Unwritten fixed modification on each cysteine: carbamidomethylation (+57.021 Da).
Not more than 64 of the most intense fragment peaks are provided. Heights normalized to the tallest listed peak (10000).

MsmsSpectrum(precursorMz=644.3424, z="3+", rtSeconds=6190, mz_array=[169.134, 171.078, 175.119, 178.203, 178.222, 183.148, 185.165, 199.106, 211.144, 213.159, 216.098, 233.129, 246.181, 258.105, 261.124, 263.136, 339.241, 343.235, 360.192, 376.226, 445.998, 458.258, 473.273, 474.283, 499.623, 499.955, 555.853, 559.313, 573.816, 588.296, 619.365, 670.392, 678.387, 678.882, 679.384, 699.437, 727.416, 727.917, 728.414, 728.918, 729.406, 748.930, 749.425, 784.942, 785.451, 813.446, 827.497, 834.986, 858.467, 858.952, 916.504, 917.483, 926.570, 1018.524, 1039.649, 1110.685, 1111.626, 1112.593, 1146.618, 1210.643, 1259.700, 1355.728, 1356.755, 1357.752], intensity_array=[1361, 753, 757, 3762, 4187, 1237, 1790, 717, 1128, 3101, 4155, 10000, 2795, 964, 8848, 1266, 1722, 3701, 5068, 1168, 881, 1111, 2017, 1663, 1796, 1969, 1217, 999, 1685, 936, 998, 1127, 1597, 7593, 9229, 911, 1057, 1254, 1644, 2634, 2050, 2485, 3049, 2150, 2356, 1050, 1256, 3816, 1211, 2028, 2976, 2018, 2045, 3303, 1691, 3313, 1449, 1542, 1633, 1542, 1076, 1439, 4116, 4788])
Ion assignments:
216.098  b(2)
343.235  y(3)
1110.685  y(10)
246.181  y(2)
728.918  y(13)++ 3rd isotope
785.451  y(14)++ isotope
784.942  y(14)++
926.570  y(8)
1039.649  y(9)
728.414  y(13)++ 2nd isotope
827.497  y(7)
727.917  y(13)++ isotope
555.853  y(10)++
858.467  y(15)++
458.258  y(4)
727.416  y(13)++
699.437  y(6)
Call: TNFDN(deam)DIALVQLKDPVK
Conf.: 0.85
Lower-ranked matches: anything else (0.15)
Modified residues: deamidation on N5
Monoisotopic mass: 1930.0048 Da
Precursor error: +0.3 ppm
Share of listed intensity explained: 22%
Cleavages seen: 11 of 16
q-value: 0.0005
Observed mass: 1930.005 Da
Order taken from the database: T1-N2, N5-I7, L12-K13, V16-K17

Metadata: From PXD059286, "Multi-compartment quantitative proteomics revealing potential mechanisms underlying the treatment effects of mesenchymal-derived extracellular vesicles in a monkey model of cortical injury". The biological source of the sample is Macaca mulatta. Recorded for this sample: material: depleted plasma; health: cortical injury of primary motor cortex; time: 14 days after injury (before second infusion). The sample was digested using trypsin. Fragment spectra were generated by HCD and measured on Orbitrap Fusion Lumos.